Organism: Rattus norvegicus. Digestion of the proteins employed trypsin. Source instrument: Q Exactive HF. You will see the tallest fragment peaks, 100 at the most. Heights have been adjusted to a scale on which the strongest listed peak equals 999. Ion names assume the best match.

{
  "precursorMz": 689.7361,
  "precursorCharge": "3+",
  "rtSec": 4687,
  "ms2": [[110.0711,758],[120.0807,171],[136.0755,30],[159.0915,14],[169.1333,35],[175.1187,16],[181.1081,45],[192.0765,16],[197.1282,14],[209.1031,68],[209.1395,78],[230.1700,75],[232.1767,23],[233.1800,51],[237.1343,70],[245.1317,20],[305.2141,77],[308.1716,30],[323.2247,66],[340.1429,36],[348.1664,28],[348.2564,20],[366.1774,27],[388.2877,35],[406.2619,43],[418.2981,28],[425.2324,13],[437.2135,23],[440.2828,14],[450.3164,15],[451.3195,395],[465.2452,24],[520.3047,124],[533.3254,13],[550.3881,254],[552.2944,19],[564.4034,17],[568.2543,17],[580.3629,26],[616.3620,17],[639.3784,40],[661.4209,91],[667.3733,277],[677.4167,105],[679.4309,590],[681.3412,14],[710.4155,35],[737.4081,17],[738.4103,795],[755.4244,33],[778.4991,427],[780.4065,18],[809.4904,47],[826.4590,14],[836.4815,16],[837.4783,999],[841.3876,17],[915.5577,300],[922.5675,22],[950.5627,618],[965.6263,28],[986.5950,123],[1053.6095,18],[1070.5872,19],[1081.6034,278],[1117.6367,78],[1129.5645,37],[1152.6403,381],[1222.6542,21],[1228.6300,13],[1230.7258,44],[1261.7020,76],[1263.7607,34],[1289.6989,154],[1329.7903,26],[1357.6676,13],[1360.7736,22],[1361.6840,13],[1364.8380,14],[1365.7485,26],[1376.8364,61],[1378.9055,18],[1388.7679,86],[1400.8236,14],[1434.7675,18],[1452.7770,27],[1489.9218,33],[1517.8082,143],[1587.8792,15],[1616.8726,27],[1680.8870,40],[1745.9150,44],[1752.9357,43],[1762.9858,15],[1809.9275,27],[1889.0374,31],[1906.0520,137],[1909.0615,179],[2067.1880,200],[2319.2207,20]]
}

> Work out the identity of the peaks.
mz,ion
837.4783,b5
738.4103,b4
110.0711,H immonium
950.5627,b6
679.4309,y3
778.4991,y4
451.3195,y1
1152.6403,b8
915.5577,y5
1081.6034,b7
667.3733,b3
550.3881,y2
2067.1880,parent
120.0807,F immonium
1289.6989,b9
1517.8082,b11
520.3047,b2
986.5950,y6
661.4209,y3-H2O
1388.7679,b10
209.1395,int. HV-CO
1117.6367,y7
305.2141,tag ion
1261.7020,a9
237.1343,int. HV
209.1031,int. AH
181.1081,int. AH-CO
1230.7258,y8
406.2619,b1
639.3784,a3
340.1429,int. MAH
710.4155,a4
308.1716,int. AHV
348.1664,int. HVE-H2O
1616.8726,b12
366.1774,int. HVE
1329.7903,y9
465.2452,int. HVEV
437.2135,int. AHVE
1360.7736,a10
922.5675,a6
245.1317,int. LM
1053.6095,a7
1400.8236,y10

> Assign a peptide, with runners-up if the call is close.
#1 [TMTpro]-TNFAVLMAHVEVK[TMTpro] | confident, 99%